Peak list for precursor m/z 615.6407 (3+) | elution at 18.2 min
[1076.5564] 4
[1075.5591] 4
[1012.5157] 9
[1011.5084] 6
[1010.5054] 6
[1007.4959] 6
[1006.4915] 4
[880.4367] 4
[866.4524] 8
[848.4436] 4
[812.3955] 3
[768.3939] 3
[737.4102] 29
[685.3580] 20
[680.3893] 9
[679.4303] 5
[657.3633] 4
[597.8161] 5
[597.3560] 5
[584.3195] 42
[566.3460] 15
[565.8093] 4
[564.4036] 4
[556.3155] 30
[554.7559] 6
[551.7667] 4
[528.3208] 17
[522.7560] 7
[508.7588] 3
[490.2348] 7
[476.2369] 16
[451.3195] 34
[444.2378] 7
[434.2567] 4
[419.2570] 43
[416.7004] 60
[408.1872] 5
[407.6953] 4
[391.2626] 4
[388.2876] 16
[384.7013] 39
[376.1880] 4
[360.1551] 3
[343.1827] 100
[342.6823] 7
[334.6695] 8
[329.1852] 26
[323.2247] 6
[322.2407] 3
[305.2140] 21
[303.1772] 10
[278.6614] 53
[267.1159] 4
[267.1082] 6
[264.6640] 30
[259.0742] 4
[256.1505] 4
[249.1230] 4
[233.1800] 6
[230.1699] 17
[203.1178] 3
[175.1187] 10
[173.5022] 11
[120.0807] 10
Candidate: (+304.21)-NHEM(+15.99)FEGNDK(+304.21) (confidence 99%)
Modifications: a TMTpro tag on the N-terminus, oxidation on M4 and a TMTpro tag on K10
Chemical formula: C66[13C]14H123N17[15N]4O26S
Monoisotopic mass: 1843.9020 Da
Precursor error: -0.9 ppm
Backbone bonds with an ion: 9 of 9
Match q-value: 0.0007
Protein match: Glutamate receptor 4 (Gria4, P19493)
Stretches of unproven order: none
Fragment ions: [(451.32, "y1"), (566.35, "y2"), (680.39, "y3"), (737.41, "y4"), (866.45, "y5"), (419.26, "b1"), (556.32, "b2"), (278.66, "b2^2+"), (685.36, "b3"), (343.18, "b3^2+"), (416.70, "b4^2+"), (490.23, "b5^2+"), (554.76, "b6^2+"), (848.44, "y5-H2O"), (334.67, "b3-NH3^2+"), (768.39, "b4-CH4SO"), (407.70, "b4-H2O^2+"), (408.19, "b4-NH3^2+"), (391.26, "a1"), (528.32, "a2"), (657.36, "a3"), (267.11, "int HE"), (120.08, "imm F"), (305.21, "intact tag")]

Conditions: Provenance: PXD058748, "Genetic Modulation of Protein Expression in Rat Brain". The sample derives from Rattus norvegicus. Recorded for this sample: material: whole brain. Enzymatic digestion was performed using trypsin. The spectra come from Orbitrap Fusion, and fragmentation was by HCD.